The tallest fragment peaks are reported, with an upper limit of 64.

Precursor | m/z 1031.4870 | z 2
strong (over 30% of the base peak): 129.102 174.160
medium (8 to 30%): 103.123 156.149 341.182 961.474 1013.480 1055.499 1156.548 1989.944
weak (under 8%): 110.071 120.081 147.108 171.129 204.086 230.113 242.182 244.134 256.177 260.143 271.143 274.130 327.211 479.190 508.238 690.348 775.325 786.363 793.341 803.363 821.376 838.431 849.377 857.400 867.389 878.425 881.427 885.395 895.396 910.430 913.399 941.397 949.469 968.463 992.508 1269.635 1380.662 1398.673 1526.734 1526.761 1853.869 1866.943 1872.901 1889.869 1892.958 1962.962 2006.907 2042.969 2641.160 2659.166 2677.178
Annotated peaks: y7 = 881.43, y8 +S = 968.46, y9 +S = 1055.50, y10 +T = 1156.55, y11 +L = 1269.64, y12 +E = 1398.67, y13 +Q = 1526.73, b7 = 793.34, y1-H2O = 129.10, y12-H2O = 1380.66, b7-H2O = 775.33
Candidate peptides:
- IGSDYQELTSSNDTQYLK, probability 90%
Monoisotopic mass: 2060.9538 Da; Mass error: +2.7 ppm; Share of listed intensity explained: 31%; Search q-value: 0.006

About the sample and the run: Digestion protease: trypsin.